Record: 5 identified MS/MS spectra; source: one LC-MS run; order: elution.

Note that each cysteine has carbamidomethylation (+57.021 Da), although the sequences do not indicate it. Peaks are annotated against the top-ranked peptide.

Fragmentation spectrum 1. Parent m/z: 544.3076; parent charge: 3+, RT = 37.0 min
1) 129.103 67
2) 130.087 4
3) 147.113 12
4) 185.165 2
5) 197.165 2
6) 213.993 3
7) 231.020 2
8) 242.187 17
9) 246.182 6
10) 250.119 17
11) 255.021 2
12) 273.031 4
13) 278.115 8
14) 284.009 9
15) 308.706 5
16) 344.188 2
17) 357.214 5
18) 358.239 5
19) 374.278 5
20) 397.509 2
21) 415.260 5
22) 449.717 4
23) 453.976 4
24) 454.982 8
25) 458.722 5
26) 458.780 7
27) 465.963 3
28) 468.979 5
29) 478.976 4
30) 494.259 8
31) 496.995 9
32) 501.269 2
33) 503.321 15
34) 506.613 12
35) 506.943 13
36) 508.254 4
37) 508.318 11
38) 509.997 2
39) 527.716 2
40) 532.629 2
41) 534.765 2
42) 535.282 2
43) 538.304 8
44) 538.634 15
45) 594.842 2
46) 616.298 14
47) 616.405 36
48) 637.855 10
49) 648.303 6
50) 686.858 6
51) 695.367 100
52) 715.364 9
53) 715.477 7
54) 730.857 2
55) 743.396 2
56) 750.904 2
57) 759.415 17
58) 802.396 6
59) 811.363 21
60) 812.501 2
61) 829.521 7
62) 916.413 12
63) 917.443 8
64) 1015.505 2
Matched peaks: 129.10 y1-H2O, 130.09 y1-NH3, 147.11 y1, 242.19 b2, 246.18 y2, 308.71 y5^2+, 357.21 b3, 358.24 y6^2+, 374.28 y3, 415.26 y7^2+, 449.72 b9-H2O^2+, 458.72 b9^2+, 458.78 y8^2+, 501.27 b5, 503.32 y4, 506.61 y14^3+, 506.94 y14^3+ M+1, 508.25 b10^2+, 508.32 y9^2+, 538.30 prec-H2O^3+, 538.63 prec-NH3^3+, 616.30 b6, 616.41 y5, 637.86 y12^2+, 686.86 y13-NH3^2+, 695.37 y13^2+, 715.36 b7, 715.48 y6, 750.90 y14-NH3^2+, 759.42 y14^2+, 802.40 b8, 829.52 y7, 1015.51 b10
Peptide: LKDSGDVSNVIEKVK
Posterior probability: 0.99
Intensity explained: 73% | Bond coverage: 13 of 14

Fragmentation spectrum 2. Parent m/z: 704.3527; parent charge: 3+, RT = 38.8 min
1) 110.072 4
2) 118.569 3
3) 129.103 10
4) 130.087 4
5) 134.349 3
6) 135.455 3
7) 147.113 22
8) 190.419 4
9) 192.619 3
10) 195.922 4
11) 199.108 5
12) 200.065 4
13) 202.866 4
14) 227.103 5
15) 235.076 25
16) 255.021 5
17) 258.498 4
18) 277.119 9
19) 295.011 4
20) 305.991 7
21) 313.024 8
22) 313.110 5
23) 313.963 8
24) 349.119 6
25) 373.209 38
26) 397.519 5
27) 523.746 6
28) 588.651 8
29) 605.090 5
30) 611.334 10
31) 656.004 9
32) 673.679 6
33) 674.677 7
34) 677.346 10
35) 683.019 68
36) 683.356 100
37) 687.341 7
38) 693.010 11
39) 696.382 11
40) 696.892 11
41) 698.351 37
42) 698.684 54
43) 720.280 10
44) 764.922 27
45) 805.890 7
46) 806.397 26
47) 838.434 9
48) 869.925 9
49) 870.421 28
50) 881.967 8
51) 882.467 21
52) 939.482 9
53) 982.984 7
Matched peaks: 110.07 imm H, 129.10 y1-H2O, 130.09 y1-NH3, 147.11 y1, 199.11 internal PE-CO, 227.10 internal PE, 235.08 b2, 349.12 b3, 373.21 y3, 523.75 b9^2+, 611.33 y10^2+, 683.02 prec-CH4SO^3+, 683.36 prec-CH4SO^3+ M+1, 696.38 y12^2+, 698.35 prec-H2O^3+, 698.68 prec-NH3^3+, 720.28 b6, 764.92 y13^2+, 805.89 b14^2+, 869.93 b15^2+, 881.97 y15^2+, 982.98 b17^2+
Peptide: M[Oxidation]SNSFHGIRPPQLEQPEK
Posterior probability: 0.99
Intensity explained: 65% | Bond coverage: 9 of 17

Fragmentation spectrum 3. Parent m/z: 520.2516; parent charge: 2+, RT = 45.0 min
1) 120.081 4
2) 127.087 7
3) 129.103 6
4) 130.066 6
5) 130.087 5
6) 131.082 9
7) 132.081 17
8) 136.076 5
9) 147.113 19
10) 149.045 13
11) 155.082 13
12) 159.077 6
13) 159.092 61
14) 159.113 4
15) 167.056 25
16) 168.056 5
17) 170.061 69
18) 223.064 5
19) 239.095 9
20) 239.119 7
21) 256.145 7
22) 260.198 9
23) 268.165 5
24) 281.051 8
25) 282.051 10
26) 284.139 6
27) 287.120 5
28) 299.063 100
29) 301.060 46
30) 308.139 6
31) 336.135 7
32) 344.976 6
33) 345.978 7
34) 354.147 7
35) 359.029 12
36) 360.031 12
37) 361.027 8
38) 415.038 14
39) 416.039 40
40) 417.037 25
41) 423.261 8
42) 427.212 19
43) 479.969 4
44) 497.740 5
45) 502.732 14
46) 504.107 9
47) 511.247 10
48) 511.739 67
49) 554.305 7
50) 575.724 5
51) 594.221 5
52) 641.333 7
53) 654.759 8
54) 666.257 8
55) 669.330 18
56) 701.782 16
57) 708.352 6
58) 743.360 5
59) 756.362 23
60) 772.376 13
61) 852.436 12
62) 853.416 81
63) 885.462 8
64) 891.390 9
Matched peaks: 129.10 y1-H2O, 130.09 y1-NH3, 136.08 imm Y, 147.11 y1, 159.09 imm W, 256.15 a2, 260.20 y2, 284.14 b2, 423.26 y3, 427.21 y7^2+, 511.25 prec-H2O^2+, 511.74 prec-NH3^2+, 554.31 y4, 594.22 internal PSN[Deamidated]MY, 669.33 y5, 756.36 y6, 853.42 y7
Peptide: WPSN[Deamidated]MYLK
Posterior probability: 0.99
Intensity explained: 36% | Bond coverage: 7 of 7

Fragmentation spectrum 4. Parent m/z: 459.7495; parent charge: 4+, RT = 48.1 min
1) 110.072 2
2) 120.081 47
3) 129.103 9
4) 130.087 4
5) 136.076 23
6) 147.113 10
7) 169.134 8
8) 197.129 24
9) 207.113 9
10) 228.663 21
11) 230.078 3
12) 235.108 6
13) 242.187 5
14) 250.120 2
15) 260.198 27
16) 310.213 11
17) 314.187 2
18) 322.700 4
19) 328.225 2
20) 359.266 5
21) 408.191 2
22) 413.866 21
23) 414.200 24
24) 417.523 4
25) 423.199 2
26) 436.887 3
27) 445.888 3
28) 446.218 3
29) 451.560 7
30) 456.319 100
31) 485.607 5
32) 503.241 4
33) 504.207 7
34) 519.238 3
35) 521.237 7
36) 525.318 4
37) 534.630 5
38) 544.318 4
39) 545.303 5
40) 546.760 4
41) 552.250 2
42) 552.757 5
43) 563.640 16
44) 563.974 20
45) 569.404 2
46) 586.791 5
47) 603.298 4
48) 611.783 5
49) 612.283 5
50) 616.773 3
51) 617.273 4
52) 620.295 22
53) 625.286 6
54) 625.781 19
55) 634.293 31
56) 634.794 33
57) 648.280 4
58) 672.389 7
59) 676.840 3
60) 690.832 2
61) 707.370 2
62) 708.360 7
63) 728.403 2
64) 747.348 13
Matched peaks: 110.07 imm H, 120.08 imm F, 129.10 y1-H2O, 130.09 y1-NH3, 136.08 imm Y, 147.11 y1, 169.13 internal PV-CO, 197.13 internal PV, 207.11 a2, 228.66 y4^2+, 230.08 internal DN, 235.11 b2, 242.19 y2-H2O, 260.20 y2, 310.21 internal IPV, 359.27 y3, 423.20 b10^3+, 456.32 y4, 485.61 y12^3+, 519.24 b4, 521.24 internal KDNY, 534.63 y13^3+, 552.76 b9^2+, 563.64 y14^3+, 563.97 y14^3+ M+1, 569.40 y5, 625.29 b10-H2O^2+, 625.78 b10-NH3^2+, 634.29 b10^2+, 634.79 b10^2+ M+1, 648.28 b5, 690.83 b11^2+, 747.35 b6
Peptide: FSFHEVKDNYIPVIK
Posterior probability: 0.99
Intensity explained: 73% | Bond coverage: 12 of 14

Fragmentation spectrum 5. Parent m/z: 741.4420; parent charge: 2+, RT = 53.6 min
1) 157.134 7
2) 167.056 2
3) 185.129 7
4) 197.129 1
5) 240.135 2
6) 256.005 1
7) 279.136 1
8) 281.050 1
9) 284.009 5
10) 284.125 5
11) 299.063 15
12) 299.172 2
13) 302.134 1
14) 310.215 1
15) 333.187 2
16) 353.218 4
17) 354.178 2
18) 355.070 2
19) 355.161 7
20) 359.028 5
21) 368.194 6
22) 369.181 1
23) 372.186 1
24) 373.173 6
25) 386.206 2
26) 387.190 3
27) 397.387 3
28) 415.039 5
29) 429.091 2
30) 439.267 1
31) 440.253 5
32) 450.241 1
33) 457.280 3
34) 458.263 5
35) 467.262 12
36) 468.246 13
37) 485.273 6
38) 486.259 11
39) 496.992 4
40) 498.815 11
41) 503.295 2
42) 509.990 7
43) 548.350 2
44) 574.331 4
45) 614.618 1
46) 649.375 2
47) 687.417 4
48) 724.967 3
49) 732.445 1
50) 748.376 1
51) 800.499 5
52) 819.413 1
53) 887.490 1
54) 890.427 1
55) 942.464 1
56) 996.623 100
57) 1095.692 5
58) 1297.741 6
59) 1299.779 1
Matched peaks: 157.13 a2, 185.13 b2, 197.13 internal VP, 284.13 internal N[Deamidated]SV-H2O, 299.17 internal AAVG, 302.13 internal N[Deamidated]SV, 310.22 internal PVI, 333.19 y3, 369.18 b4-H2O, 387.19 b4, 458.26 a5, 468.25 b5-H2O, 486.26 b5, 498.82 y10^2+, 503.30 y5, 548.35 y11^2+, 574.33 y6, 649.38 y13^2+, 687.42 y7, 800.50 y8, 996.62 y10, 1095.69 y11, 1297.74 y13
Peptide: ALN[Deamidated]SVPVIIAAVGTR
Posterior probability: 0.95
Intensity explained: 62% | Bond coverage: 8 of 14

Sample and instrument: This sample is of Homo sapiens origin. Proteolytic enzyme: trypsin. The technique used to fragment the peptides was HCD.